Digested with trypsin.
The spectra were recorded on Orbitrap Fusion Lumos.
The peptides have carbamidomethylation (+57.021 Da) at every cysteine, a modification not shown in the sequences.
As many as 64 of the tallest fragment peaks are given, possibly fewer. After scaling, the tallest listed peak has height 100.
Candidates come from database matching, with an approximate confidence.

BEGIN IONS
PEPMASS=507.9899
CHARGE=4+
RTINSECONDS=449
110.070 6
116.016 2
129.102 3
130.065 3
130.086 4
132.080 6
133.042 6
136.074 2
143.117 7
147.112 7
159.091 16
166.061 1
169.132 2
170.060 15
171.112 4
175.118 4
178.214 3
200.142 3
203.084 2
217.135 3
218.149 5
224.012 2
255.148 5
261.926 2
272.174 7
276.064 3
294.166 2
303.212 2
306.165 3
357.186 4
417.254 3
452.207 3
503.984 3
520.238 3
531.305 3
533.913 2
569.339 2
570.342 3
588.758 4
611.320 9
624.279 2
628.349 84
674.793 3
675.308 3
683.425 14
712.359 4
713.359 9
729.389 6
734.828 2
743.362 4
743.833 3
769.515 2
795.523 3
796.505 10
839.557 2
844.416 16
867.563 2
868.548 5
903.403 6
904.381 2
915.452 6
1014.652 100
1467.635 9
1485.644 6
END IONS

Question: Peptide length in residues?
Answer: Residue count: 17.

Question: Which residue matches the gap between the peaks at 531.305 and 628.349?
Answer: The residue mass of proline (P) is 97.053, which matches the gap of 97.044.

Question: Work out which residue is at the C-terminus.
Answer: It is arginine (R).

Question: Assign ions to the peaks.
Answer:
mz,ion
110.070,imm. H
133.042,imm. C(cam)
159.091,imm. W
175.118,y1
272.174,a2
303.212,y2
306.165,y5-NH3++
357.186,internal NNK
417.254,y3
452.207,y7++
531.305,y4
588.758,y10++
611.320,y5-NH3
624.279,y11++
628.349,y5
674.793,y12++
903.403,y7
1467.635,y13-H2O
1485.644,y13

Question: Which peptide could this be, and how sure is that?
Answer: WLMLHTADSACDPNNKR (confidence 99%)